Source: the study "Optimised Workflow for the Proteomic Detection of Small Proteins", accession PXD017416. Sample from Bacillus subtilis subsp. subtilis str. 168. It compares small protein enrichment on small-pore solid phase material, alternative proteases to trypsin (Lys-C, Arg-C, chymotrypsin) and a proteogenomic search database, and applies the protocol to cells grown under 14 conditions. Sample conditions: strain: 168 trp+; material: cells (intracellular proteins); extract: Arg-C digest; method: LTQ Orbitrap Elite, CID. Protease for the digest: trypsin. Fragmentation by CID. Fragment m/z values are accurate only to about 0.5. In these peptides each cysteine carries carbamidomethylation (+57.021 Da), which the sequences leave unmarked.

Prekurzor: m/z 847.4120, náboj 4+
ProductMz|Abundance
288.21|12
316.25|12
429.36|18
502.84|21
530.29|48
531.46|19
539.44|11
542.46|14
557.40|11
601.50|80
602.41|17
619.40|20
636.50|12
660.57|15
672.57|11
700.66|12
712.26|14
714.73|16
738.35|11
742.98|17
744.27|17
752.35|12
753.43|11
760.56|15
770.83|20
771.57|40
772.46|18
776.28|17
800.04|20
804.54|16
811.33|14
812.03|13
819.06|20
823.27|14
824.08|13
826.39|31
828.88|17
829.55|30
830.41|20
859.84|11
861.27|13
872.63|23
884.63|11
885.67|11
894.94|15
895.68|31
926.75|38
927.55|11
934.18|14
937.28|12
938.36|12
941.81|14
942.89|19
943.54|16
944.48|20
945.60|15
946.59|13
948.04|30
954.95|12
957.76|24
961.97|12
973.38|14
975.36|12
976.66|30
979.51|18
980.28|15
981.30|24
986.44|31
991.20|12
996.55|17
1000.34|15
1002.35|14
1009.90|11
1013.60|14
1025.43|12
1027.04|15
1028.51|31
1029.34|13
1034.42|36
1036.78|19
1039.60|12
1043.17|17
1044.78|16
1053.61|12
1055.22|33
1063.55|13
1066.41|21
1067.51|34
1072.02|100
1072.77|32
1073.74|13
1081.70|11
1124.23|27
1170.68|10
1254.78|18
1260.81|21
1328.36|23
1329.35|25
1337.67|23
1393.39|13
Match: SDLLQDVNQQLDQTANTLESTDQDIANQIR [high, 99%]
Elemental formula: C138H228N42O57 | Monoisotopic mass: 3385.6233 Da | Precursor error: -1.3 ppm | Matched intensity: 26% | Protein match: Protein YukE (yukE, C0SP85) | Location: 67-96 | Precursor neutral mass: 3385.619 Da | Peptide ends: one end was not made by the enzyme | Order not fixed by the main ion series: S1-L3, Q10-L11, Q13-A15, N16-E19, S20-D22, N27-R30
Interpreted peaks: {"288.21": "y2 or a3", "316.25": "b3", "429.36": "b4", "530.29": "y4", "531.46": "y4 isotope", "539.44": "b5-H2O", "557.40": "b5", "601.50": "y5", "602.41": "y5 isotope", "672.57": "b6", "714.73": "y6", "771.57": "b7", "772.46": "b7 isotope", "829.55": "y7", "830.41": "y7 isotope", "859.84": "y15 2+", "885.67": "b8", "957.76": "y8", "1009.90": "y18 2+", "1013.60": "b9", "1055.22": "b19-H2O 2+", "1254.78": "b11", "1260.81": "y11"}